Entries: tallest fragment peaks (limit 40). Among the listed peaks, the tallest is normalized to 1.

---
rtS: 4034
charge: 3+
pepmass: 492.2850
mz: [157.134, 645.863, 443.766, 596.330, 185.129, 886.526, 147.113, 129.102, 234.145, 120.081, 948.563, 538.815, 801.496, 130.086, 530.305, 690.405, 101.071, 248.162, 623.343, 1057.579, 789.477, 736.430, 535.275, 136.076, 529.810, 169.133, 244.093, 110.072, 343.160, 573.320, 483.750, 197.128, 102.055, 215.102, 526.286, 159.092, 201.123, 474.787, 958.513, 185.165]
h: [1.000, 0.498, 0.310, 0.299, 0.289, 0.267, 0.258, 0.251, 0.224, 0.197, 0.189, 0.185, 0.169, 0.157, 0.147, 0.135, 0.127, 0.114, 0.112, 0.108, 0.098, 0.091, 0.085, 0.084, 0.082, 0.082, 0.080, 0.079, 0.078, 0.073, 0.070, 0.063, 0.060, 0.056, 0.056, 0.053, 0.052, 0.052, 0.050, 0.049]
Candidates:
* AIVDQFGQRIISK - 0.99
PTMs: none
Monoisotopic mass: 1473.8304 Da
Mass error: +1.9 ppm
Intensity explained: 68%
Bonds covered: 7 of 12
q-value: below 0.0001
Organism: Mus musculus
Assignments:
| m/z | ion |
|---|---|
| 147.113 | y1 |
| 234.145 | y2 |
| 801.496 | y7 |
| 948.563 | y8 |
| 474.787 | y8²⁺ |
| 538.815 | y9²⁺ |
| 596.330 | y10²⁺ |
| 645.863 | y11²⁺ |
| 185.129 | b2 |
| 129.102 | y1-H2O |
| 130.086 | y1-NH3 |
| 529.810 | y9-H2O²⁺ |
| 530.305 | y9-NH3²⁺ |
| 157.134 | a2 |
| 201.123 | int(IS) |
| 215.102 | int(VD) |
| 244.093 | int(DQ) |
| 343.160 | int(VDQ) |
| 101.071 | immonium Q |
| 120.081 | immonium F |

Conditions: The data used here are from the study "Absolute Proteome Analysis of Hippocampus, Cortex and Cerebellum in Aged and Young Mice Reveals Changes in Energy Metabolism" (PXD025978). Taxonomy: Mus musculus. The sample: strain: C57BL/10J; extract: SDS lysate, MED FASP LysC and trypsin digest. Proteolysis: trypsin. Instrument = Q Exactive HF; fragmentation = HCD.